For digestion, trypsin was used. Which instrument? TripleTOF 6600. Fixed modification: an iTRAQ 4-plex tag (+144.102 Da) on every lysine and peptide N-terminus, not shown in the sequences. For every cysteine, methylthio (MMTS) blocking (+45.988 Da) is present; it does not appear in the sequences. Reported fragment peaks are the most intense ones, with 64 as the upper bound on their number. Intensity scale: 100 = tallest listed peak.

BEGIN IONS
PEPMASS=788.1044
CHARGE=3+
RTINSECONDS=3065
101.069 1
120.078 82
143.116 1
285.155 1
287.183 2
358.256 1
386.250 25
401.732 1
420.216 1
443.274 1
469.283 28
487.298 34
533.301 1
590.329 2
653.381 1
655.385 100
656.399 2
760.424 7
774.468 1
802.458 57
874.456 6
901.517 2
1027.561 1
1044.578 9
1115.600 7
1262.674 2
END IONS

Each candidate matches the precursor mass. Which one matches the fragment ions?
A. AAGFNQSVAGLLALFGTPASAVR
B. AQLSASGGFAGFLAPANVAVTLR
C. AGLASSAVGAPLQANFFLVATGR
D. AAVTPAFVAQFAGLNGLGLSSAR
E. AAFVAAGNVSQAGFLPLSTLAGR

Choice D, AAVTPAFVAQFAGLNGLGLSSAR.

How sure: near certain
Ion assignments: [(420.22, "y4"), (533.30, "y5 +L"), (590.33, "y6 +G"), (760.42, "y8 +GL"), (874.46, "y9 +N"), (1044.58, "y11 +GL"), (1115.60, "y12 +A"), (1262.67, "y13 +F"), (287.18, "b2 +AA"), (386.25, "b3 +V"), (487.30, "b4 +T"), (655.39, "b6 +PA"), (802.46, "b7 +F"), (901.52, "b8 +V"), (1027.56, "y11-NH3"), (469.28, "b4-H2O"), (358.26, "a3"), (285.16, "int. GLN"), (120.08, "immonium F")]